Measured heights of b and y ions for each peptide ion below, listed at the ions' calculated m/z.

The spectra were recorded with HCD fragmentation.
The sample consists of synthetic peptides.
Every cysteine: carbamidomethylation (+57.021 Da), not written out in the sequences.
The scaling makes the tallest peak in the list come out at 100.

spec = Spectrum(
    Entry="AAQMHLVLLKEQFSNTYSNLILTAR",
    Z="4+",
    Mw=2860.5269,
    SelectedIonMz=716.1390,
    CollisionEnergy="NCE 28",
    MZ=np.array([136.074, 175.119, 246.156, 271.140, 287.190, 347.204, 400.753, 432.742, 460.288, 539.240, 573.372, 604.654, 617.852, 652.324, 681.882, 686.456, 688.019, 751.392, 755.416, 763.728, 798.932, 800.499, 855.953, 864.472, 864.476, 887.531, 896.479, 906.477, 977.560, 988.009, 1031.525, 1050.594, 1088.546, 1145.089]),
    abundance=np.array([45, 8, 5, 2, 2, 30, 2, 2, 100, 4, 88, 17, 3, 11, 5, 15, 4, 19, 4, 11, 4, 16, 13, 14, 14, 35, 3, 20, 23, 6, 7, 5, 25, 9]),
    label=["Imm-Y", "y(1)", "y(2)", "b(3)", "y(5)++", "y(3)", "y(7)++", "b(8)++", "y(4)", "b(5)", "y(5)", "b(16)+++", "b(11)++", "b(6)", "b(12)++", "y(6)", "b(18)+++", "b(7)", "b(13)++", "b(20)+++", "b(14)++", "y(7)", "b(15)++", "y(22)+++", "b(8)", "y(8)", "b(24)+++", "b(16)++", "b(9)", "b(17)++", "b(18)++", "y(9)", "b(19)++", "b(20)++"]
)

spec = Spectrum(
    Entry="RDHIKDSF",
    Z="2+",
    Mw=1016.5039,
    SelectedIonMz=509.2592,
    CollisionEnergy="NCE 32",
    MZ=np.array([166.086, 253.118, 272.135, 325.690, 383.204, 409.194, 426.720, 496.240, 522.278, 650.373, 765.400]),
    abundance=np.array([50, 35, 40, 29, 100, 78, 94, 51, 93, 72, 42]),
    label=["y(1)", "y(2)", "b(2)", "b(5)++", "b(6)++", "b(3)", "b(7)++", "y(4)", "b(4)", "b(5)", "b(6)"]
)

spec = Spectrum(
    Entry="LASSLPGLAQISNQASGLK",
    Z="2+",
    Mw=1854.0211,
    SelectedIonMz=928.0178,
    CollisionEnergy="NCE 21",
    MZ=np.array([147.113, 272.160, 317.218, 359.193, 404.250, 472.277, 475.287, 569.329, 692.383, 717.389, 739.435, 748.925, 792.441, 804.421, 810.472, 835.957, 917.505, 938.531, 1045.564, 1051.615, 1116.601, 1229.685, 1286.706, 1383.759, 1451.785, 1496.843]),
    abundance=np.array([2, 2, 5, 11, 3, 35, 3, 3, 96, 4, 7, 11, 5, 13, 5, 10, 7, 4, 13, 4, 21, 3, 6, 100, 2, 2]),
    label=["y(1)", "b(3)", "y(3)", "b(4)", "y(4)", "b(5)", "y(5)", "b(6)", "y(14)++", "y(7)", "b(8)", "y(15)++", "y(16)++", "y(8)", "b(9)", "y(17)++", "y(9)", "b(10)", "y(10)", "b(11)", "y(11)", "y(12)", "y(13)", "y(14)", "b(15)", "y(15)"]
)

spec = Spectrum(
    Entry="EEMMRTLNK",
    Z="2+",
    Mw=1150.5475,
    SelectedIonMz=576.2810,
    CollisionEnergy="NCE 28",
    MZ=np.array([147.113, 259.092, 261.156, 447.238, 475.287, 511.760, 631.389, 762.429, 778.322, 891.406, 893.470, 1005.449, 1022.512]),
    abundance=np.array([85, 71, 65, 57, 8, 51, 15, 42, 9, 65, 99, 100, 12]),
    label=["y(1)", "b(2)", "y(2)", "y(7)++", "y(4)", "y(8)++", "y(5)", "y(6)", "b(6)", "b(7)", "y(7)", "b(8)", "y(8)"]
)

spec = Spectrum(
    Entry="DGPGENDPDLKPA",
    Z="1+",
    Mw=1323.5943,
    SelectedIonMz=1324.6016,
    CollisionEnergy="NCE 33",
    MZ=np.array([187.108, 270.108, 315.203, 327.130, 428.287, 456.173, 570.215, 640.366, 685.242, 755.393, 782.295, 869.436, 897.322, 1010.406, 1138.501, 1152.553, 1209.575, 1235.554]),
    abundance=np.array([34, 5, 26, 10, 17, 31, 40, 100, 57, 7, 11, 8, 29, 43, 20, 8, 32, 4]),
    label=["y(2)", "b(3)", "y(3)", "b(4)", "y(4)", "b(5)", "b(6)", "y(6)", "b(7)", "y(7)", "b(8)", "y(8)", "b(9)", "b(10)", "b(11)", "y(11)", "y(12)", "b(12)"]
)

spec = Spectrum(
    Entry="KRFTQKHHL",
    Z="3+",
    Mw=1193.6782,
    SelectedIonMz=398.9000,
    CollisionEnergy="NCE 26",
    MZ=np.array([132.102, 203.614, 269.161, 395.240, 406.220, 532.299, 533.799, 534.315, 661.378, 789.473]),
    abundance=np.array([59, 17, 100, 19, 44, 77, 26, 48, 28, 38]),
    label=["y(1)", "y(3)++", "y(2)", "b(6)++", "y(3)", "b(8)++", "y(8)++", "y(4)", "b(5)", "b(6)"]
)

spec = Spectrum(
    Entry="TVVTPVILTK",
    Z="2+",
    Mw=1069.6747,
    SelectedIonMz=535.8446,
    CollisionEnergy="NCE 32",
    MZ=np.array([147.113, 201.123, 248.160, 300.192, 335.729, 361.245, 386.252, 401.239, 474.329, 573.397, 670.450, 771.497, 870.566, 969.634]),
    abundance=np.array([3, 100, 5, 12, 20, 15, 3, 4, 13, 3, 63, 42, 92, 1]),
    label=["y(1)", "b(2)", "y(2)", "b(3)", "y(6)++", "y(3)", "y(7)++", "b(4)", "y(4)", "y(5)", "y(6)", "y(7)", "y(8)", "y(9)"]
)

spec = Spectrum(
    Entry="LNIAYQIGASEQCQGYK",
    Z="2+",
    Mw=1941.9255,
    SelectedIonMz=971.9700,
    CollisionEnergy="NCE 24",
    MZ=np.array([147.113, 228.134, 310.176, 341.218, 367.198, 412.255, 495.256, 575.319, 655.287, 703.377, 766.346, 783.345, 801.865, 816.461, 858.406, 873.483, 912.388, 944.520, 999.420, 1031.552, 1070.457, 1127.479, 1240.563, 1368.621, 1531.685, 1602.722]),
    abundance=np.array([8, 27, 3, 25, 14, 25, 3, 17, 7, 33, 8, 12, 2, 39, 6, 6, 14, 13, 28, 3, 20, 100, 33, 20, 12, 3]),
    label=["y(1)", "b(2)", "y(2)", "b(3)", "y(3)", "b(4)", "y(4)", "b(5)", "y(5)", "b(6)", "y(13)++", "y(6)", "y(14)++", "b(7)", "y(15)++", "b(8)", "y(7)", "b(9)", "y(8)", "b(10)", "y(9)", "y(10)", "y(11)", "y(12)", "y(13)", "y(14)"]
)

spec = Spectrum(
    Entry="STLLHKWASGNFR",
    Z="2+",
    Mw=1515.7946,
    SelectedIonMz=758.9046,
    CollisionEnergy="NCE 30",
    MZ=np.array([175.119, 189.087, 302.171, 551.781, 580.284, 608.323, 651.321, 664.865, 680.409, 715.389, 837.400, 866.488, 965.495, 1102.554, 1215.638]),
    abundance=np.array([28, 3, 17, 48, 14, 20, 34, 10, 16, 21, 100, 8, 65, 47, 10]),
    label=["y(1)", "b(2)", "b(3)", "y(9)++", "y(5)", "y(10)++", "y(6)", "y(11)++", "b(6)", "y(12)++", "y(7)", "b(7)", "y(8)", "y(9)", "y(10)"]
)

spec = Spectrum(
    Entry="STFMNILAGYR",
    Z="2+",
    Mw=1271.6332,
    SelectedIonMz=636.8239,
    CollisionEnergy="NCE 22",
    MZ=np.array([175.119, 189.087, 336.155, 338.182, 395.204, 403.730, 466.241, 467.196, 469.250, 542.784, 579.325, 581.239, 593.308, 692.409, 694.323, 806.452, 878.444, 935.466, 937.492, 1084.561, 1098.529]),
    abundance=np.array([14, 21, 34, 7, 50, 1, 64, 10, 4, 62, 100, 11, 6, 34, 22, 85, 9, 3, 59, 35, 5]),
    label=["y(1)", "b(2)", "b(3)", "y(2)", "y(3)", "y(7)++", "y(4)", "b(4)", "y(8)++", "y(9)++", "y(5)", "b(5)", "y(10)++", "y(6)", "b(6)", "y(7)", "b(8)", "b(9)", "y(8)", "y(9)", "b(10)"]
)

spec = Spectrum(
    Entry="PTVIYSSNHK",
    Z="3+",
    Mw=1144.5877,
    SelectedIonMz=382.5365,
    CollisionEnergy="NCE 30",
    MZ=np.array([147.113, 199.108, 243.127, 284.172, 286.643, 298.176, 368.175, 398.215, 411.260, 424.717, 485.247, 500.248, 572.279, 574.324, 735.342, 848.426]),
    abundance=np.array([9, 33, 4, 36, 8, 100, 5, 10, 46, 6, 37, 1, 82, 4, 43, 22]),
    label=["y(1)", "b(2)", "y(4)++", "y(2)", "y(5)++", "b(3)", "y(6)++", "y(3)", "b(4)", "y(7)++", "y(4)", "b(9)++", "y(5)", "b(5)", "y(6)", "y(7)"]
)

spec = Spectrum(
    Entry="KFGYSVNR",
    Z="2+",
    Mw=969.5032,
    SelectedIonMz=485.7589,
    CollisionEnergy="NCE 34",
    MZ=np.array([175.119, 276.171, 289.162, 333.192, 388.230, 475.262, 496.255, 583.287, 638.326, 695.347, 842.416]),
    abundance=np.array([29, 8, 3, 1, 4, 19, 1, 1, 10, 100, 86]),
    label=["y(1)", "b(2)", "y(2)", "b(3)", "y(3)", "y(4)", "b(4)", "b(5)", "y(5)", "y(6)", "y(7)"]
)

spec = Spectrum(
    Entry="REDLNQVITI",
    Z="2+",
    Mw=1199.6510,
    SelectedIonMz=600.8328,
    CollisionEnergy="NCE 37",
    MZ=np.array([132.102, 233.150, 286.151, 314.656, 378.685, 401.178, 514.262, 628.305, 756.363, 855.432, 968.516, 1069.564]),
    abundance=np.array([14, 43, 3, 19, 9, 28, 28, 37, 100, 60, 16, 2]),
    label=["y(1)", "y(2)", "b(2)", "b(5)++", "b(6)++", "b(3)", "b(4)", "b(5)", "b(6)", "b(7)", "b(8)", "b(9)"]
)

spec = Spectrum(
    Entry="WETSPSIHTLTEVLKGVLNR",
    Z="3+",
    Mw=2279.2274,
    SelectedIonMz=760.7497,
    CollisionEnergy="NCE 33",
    MZ=np.array([175.119, 316.129, 343.719, 400.261, 402.246, 417.177, 449.795, 501.314, 558.336, 564.840, 671.906, 686.431, 740.436, 796.978, 799.515, 840.494, 889.020, 898.583, 932.536, 983.060, 1027.626, 1047.581, 1128.674, 1241.758, 1342.805, 1479.864]),
    abundance=np.array([14, 56, 11, 7, 11, 14, 4, 6, 68, 3, 8, 36, 40, 12, 24, 12, 100, 10, 32, 84, 9, 22, 21, 18, 20, 9]),
    label=["y(1)", "b(2)", "y(6)++", "y(7)++", "y(3)", "b(3)", "y(8)++", "y(4)", "y(5)", "y(10)++", "y(12)++", "y(6)", "y(13)++", "y(14)++", "y(7)", "y(15)++", "y(16)++", "y(8)", "y(17)++", "y(18)++", "y(9)", "y(19)++", "y(10)", "y(11)", "y(12)", "y(13)"]
)